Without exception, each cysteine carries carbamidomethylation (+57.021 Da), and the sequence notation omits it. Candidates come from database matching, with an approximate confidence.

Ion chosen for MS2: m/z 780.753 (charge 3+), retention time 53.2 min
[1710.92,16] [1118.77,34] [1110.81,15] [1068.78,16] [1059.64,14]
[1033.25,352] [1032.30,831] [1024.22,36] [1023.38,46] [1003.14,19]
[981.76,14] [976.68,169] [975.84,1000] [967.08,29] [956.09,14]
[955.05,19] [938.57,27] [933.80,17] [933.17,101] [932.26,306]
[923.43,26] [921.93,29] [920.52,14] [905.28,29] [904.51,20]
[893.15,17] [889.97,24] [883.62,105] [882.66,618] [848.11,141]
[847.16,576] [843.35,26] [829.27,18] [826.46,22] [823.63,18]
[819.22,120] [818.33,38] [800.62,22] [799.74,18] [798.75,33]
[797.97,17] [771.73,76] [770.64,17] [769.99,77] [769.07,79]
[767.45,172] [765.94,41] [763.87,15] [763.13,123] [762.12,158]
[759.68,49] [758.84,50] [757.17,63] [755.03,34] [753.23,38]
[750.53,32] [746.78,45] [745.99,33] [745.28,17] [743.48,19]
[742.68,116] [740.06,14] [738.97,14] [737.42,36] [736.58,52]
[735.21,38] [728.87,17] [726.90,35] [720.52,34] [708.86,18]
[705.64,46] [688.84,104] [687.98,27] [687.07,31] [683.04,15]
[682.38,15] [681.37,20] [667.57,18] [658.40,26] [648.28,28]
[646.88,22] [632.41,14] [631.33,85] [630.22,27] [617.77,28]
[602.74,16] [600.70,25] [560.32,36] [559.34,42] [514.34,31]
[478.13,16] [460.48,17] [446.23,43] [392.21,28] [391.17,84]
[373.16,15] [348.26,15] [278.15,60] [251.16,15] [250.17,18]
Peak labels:
631.33  y5
762.12  y13^2
847.16  y15^2
882.66  y16^2
975.84  y18^2
1032.30  y19^2
688.84  y19^3
278.15  b2
391.17  b3
648.28  b6
630.22  b6-H2O
742.68  b14^2 or y20^3
932.26  y17^2 or b9
392.21  b3 isotope
632.41  y5 isotope
First choice: NYLSVAGLNATESYLLKEVQK
Reliability: 0.99
Mods: none; Molecular formula: C105H170N26O34; Calculated mass: 2339.2373 Da; Explained intensity: 54%; Bond coverage: 6 of 20; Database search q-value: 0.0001; Observed mass: 2339.237 Da; Residues whose order the peaks leave open: N1-Y2, S4-V5, G7-L8, N9-L16, K17-K21

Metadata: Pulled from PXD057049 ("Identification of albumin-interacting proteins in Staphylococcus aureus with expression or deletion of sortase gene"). The biological source of the sample is Staphylococcus aureus. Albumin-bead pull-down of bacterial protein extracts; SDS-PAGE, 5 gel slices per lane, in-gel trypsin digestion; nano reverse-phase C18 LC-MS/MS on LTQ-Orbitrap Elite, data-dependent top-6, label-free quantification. The digesting enzyme was trypsin. The spectra come from LTQ Orbitrap Elite, and fragmentation was by CID. MS2 resolution: low (0.5 m/z tolerance).